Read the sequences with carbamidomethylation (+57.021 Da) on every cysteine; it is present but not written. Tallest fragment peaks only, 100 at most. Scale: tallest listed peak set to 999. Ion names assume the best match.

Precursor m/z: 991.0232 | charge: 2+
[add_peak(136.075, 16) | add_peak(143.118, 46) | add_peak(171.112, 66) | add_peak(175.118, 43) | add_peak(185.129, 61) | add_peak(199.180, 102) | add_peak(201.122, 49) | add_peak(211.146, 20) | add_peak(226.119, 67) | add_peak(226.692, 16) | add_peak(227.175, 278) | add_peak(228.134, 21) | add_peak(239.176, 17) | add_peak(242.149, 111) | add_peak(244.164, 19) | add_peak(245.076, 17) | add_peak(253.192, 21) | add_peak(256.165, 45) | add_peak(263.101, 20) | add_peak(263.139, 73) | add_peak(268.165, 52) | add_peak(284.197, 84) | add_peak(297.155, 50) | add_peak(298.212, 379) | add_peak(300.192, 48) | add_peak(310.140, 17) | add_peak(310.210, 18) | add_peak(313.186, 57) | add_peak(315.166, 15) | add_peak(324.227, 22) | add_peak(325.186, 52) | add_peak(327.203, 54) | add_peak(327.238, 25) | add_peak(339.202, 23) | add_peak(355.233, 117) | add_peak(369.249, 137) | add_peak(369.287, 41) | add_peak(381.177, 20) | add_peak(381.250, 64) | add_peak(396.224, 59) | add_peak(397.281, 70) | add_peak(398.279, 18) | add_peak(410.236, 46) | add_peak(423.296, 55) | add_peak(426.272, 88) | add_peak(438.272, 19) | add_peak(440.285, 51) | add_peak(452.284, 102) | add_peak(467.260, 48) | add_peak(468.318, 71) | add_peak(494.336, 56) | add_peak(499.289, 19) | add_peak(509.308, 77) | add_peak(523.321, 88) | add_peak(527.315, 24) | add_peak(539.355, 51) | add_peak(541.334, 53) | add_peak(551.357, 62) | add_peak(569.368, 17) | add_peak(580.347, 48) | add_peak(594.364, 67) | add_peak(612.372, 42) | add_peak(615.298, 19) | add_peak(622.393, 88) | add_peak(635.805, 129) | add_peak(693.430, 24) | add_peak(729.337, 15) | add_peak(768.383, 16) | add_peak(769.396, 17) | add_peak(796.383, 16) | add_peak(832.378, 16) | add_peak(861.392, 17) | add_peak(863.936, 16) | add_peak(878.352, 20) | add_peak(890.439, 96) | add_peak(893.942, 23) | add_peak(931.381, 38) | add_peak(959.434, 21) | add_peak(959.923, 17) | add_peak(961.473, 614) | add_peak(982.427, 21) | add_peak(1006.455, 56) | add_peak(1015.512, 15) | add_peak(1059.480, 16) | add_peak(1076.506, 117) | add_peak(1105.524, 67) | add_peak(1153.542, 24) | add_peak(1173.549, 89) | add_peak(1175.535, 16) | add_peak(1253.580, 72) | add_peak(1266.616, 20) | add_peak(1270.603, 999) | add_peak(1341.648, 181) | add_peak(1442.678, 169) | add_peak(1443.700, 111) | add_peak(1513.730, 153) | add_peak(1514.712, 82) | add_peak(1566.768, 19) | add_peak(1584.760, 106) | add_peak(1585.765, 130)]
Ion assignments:
143.118,int(AV-CO)
171.112,int(AV)
185.129,int(LA)
199.180,a_2
227.175,b_2
242.149,int(AVA)
284.197,int(LAV)
298.212,b_3
310.140,int(PPD)
313.186,int(AVAA)
315.166,int(AATA)
355.233,int(LAVA)
369.287,a_4
381.177,int(APPD)
397.281,b_4
468.318,b_5
539.355,b_6
622.393,b_7-H2O
635.805,y_11(2+)
693.430,b_8-H2O
890.439,y_7
961.473,y_8
1059.480,y_9-NH3
1076.506,y_9
1173.549,y_10
1253.580,y_11-NH3
1270.603,y_11
1341.648,y_12
1442.678,y_13
1513.730,y_14
1566.768,y_15-H2O
1584.760,y_15
1585.765,y_15 isotope
First choice: LLAVAATAPPDAPNREEVF, 99%
Precursor mass error: +0.1 ppm | Protein match: Vinculin (VCL, P18206) | Position in protein: 608-626 | Measured neutral mass: 1980.032 Da | Residues the ladder does not order: P13-F19

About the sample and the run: Source organism: Homo sapiens. Spectra were acquired by HCD fragmentation.